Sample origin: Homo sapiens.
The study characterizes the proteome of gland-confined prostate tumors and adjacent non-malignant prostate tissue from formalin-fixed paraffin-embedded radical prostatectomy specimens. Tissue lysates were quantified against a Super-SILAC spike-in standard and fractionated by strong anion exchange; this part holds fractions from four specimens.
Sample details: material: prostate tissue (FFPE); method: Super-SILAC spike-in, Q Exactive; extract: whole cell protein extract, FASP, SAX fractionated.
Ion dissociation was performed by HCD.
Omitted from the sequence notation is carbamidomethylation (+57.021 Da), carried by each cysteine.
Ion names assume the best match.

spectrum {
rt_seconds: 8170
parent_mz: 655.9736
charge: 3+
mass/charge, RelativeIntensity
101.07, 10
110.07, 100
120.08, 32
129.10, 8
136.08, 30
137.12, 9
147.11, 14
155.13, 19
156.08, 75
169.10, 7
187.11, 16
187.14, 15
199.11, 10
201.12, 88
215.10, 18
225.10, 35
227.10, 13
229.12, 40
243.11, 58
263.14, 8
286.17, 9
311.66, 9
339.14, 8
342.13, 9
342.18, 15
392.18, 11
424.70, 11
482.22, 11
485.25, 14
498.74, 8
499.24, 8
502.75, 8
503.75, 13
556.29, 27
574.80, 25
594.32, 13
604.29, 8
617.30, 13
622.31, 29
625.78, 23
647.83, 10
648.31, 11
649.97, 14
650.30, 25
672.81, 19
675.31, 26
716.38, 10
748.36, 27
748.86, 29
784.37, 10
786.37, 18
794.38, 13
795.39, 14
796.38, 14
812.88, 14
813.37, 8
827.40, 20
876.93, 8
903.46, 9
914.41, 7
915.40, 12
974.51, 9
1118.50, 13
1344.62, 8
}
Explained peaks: 156.08 = y1, 243.11 = y2, 342.18 = y3, 617.30 = y5, 716.38 = y6, 1118.50 = y10, 1344.62 = y12, 672.81 = y12(2+), 225.10 = b2, 485.25 = b4, 622.31 = b5, 311.66 = b5(2+), 424.70 = b7(2+), 482.22 = b8(2+), 625.78 = b11(2+), 675.31 = b12(2+), 812.88 = b14(2+), 827.40 = y7-H2O, 604.29 = b5-H2O, 649.97 = p-H2O(3+), 650.30 = p-NH3(3+), 169.10 = int(VS-H2O), 187.11 = int(VS), 199.11 = int(PE-CO), 201.12 = int(SL), 227.10 = int(PE), 229.12 = int(Q[+0.9840]V), 342.13 = int(PED), 101.07 = imm. Q, 110.07 = imm. H, 120.08 = imm. F
Assignment: HSLFHPEDTGQ[+0.9840]VFQVSH (confidence 0.99)
Molecular formula: C88H124N24O28; Error: -1.4 ppm; From protein: Prostate-specific antigen (KLK3, P07288); Position in protein: 78-94; Species: Homo sapiens; Precursor neutral mass: 1964.899 Da; Residues whose order the peaks leave open: H1-S2, L3-F4, P6-E7, T9-Q11, F13-Q14